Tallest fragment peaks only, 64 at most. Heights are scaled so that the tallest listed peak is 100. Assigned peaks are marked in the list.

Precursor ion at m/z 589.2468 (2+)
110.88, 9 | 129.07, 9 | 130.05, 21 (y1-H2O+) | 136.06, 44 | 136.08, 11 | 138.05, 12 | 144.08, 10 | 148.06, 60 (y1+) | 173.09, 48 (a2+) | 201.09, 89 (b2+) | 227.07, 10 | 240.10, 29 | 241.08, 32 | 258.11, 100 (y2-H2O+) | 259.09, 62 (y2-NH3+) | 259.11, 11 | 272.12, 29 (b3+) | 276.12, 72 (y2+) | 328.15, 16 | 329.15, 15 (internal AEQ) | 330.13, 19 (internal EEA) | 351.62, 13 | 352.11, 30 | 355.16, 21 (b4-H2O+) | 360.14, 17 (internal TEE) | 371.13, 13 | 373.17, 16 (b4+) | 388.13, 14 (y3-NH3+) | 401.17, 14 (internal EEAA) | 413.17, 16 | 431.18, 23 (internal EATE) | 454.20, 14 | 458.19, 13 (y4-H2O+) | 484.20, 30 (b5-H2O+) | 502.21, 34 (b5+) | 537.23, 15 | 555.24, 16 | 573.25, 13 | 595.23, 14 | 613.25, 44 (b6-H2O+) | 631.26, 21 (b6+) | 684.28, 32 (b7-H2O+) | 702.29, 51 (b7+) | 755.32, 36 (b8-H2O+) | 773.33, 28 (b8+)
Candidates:
* AEATEEAAEQE	firm, 99%
PTMs: none
Theoretical neutral mass: 1176.4782 Da
Mass error: +0.7 ppm
Source protein: DNA-directed RNA polymerase subunit beta (rpoB, Q97NQ7)
Residues: 1193-1203
Taxon: Streptococcus pneumoniae

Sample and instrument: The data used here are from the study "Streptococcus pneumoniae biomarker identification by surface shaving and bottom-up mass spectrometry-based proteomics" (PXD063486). Source organism: Streptococcus pneumoniae. The proteins underwent trypsin digestion.